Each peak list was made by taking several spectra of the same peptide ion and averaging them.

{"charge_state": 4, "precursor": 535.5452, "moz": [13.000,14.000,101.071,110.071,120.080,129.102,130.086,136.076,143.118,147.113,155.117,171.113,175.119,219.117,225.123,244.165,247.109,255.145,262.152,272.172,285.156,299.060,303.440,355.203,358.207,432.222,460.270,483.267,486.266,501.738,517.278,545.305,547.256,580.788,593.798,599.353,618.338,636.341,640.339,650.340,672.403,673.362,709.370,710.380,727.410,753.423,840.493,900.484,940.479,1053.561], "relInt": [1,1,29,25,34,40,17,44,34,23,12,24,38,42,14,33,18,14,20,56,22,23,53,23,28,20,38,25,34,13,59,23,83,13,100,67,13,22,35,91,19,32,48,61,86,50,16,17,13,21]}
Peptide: M(ox)VGKDPRSDIALIQIQNPK (firm, 99%)
Modifications: oxidation on M1 | Monoisotopic mass: 2138.1518 Da | Matched intensity: 50% | Bonds covered: 12 of 18 | Protein match: Periplasmic serine endoprotease DegP (degP, P0C0V0) | Position in protein: 153-171
What each peak is:
immonium Q	101.071
y1-H2O	129.102
y1-NH3	130.086
y1	147.113
a2	219.117
y2	244.165
b2	247.109
y3	358.207
b4	432.222
y4	486.266
b9++	501.738
b5	547.256
b11++	593.798
y5	599.353
int. PRSDIA	640.339
b12++	650.340
y6-NH3	710.380
y6	727.410
y7	840.493

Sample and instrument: Taxonomy: Escherichia coli. Fragmentation | HCD.